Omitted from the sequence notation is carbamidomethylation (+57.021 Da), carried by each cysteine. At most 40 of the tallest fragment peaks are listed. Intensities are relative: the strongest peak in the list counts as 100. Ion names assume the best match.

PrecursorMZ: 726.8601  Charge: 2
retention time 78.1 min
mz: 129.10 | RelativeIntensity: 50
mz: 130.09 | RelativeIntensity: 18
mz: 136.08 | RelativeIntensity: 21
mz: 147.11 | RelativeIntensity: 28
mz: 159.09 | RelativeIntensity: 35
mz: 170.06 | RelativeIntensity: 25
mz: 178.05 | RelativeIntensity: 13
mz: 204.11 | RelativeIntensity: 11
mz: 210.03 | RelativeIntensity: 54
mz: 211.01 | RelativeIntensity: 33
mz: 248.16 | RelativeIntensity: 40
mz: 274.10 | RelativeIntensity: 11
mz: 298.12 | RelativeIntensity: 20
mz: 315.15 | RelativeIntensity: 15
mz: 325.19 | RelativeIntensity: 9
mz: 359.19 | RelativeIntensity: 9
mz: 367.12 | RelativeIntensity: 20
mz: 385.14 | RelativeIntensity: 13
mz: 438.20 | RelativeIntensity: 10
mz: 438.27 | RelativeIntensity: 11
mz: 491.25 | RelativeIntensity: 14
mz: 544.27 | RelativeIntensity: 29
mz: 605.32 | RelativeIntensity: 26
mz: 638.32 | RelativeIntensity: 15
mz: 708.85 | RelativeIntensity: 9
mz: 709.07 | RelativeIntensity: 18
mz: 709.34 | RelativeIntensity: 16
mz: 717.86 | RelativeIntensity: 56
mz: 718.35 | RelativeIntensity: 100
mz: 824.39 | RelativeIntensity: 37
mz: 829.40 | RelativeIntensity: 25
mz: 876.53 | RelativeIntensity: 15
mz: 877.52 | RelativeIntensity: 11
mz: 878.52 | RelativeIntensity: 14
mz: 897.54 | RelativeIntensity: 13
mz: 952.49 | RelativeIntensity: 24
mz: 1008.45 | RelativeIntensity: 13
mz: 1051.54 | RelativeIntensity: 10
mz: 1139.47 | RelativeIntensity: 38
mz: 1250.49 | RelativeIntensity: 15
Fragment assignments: 718.35 (parent-NH3 2+), 717.86 (parent-H2O 2+), 129.10 (y1-H2O), 248.16 (y2), 824.39 (y6), 159.09 (immonium W), 147.11 (y1), 605.32 (y10 2+), 952.49 (y7), 130.09 (y1-NH3), 638.32 (y5), 491.25 (y4), 385.14 (b4-NH3), 274.10 (internal-N(deam)GT), 1051.54 (y8), 359.19 (y3-H2O)
Best candidate: QN(deam)GTVKWFNETK
Conf.: 0.99
Formula: C65H97N17O21; Calculated mass: 1451.7045 Da; Mass error: +0.8 ppm; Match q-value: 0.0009; Measured neutral mass: 1451.706 Da

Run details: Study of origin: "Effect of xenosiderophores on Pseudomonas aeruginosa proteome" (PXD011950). Material from Pseudomonas aeruginosa PAO1 was analysed. Cells lysed by sonication; protein precipitated with ammonium acetate in methanol, reduced, alkylated and digested with trypsin; nanoLC-MS/MS on an EASY-nLC 1000 with a Q Exactive Plus, label-free shotgun proteomics. Proteolytic enzyme: trypsin.